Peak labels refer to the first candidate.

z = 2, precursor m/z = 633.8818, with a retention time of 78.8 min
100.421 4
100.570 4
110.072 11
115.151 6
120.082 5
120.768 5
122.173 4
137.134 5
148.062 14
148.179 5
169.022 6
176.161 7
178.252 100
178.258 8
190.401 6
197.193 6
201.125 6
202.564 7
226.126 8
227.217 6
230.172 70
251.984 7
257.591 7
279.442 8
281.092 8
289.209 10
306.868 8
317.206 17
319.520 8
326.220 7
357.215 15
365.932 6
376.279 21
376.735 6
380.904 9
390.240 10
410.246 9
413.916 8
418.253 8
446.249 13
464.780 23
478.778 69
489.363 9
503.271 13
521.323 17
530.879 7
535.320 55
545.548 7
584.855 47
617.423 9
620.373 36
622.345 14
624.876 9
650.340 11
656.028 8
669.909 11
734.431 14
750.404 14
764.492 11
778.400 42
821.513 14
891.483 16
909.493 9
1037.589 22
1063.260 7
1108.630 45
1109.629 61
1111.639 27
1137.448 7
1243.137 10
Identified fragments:
- Imm-F, 120.082
- cleaved tag, 230.172
- a1, 289.209
- b1, 317.206
- y1, 376.279
- a2, 418.253
- b2, 446.249
- y2, 489.363
- b3, 503.271
- y3, 617.423
- a4, 622.345
- parent-H2O(2+), 624.876
- b4, 650.340
- a5, 750.404
- y4, 764.492
- b5, 778.400
- y5, 821.513
- b6, 891.483
Sequence: (+229.16)-SEGFQLK(+229.16)
Assignment confidence: very strong
Mods: a TMT 6/10/11-plex tag on the N-terminus and a TMT 6/10/11-plex tag on K7
Formula: C52[13C]8H97N11[15N]2O16
Error: +8.3 ppm
From protein: Thioredoxin-disulfide reductase (Dhaf_2475, B8FU89)
Taxon: Desulfitobacterium hafniense
Observed mass: 1265.749 Da
Order not fixed by the main ion series: none

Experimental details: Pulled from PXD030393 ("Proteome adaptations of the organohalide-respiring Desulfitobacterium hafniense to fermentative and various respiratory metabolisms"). The origin of the sample is Desulfitobacterium hafniense DCB-2. The sample: strain: DCB-2; material: cells; extract: OFF-Gel peptide fraction; fraction: 03. Digestion was done with trypsin. MS instrument: Orbitrap Fusion Lumos | fragmentation: HCD.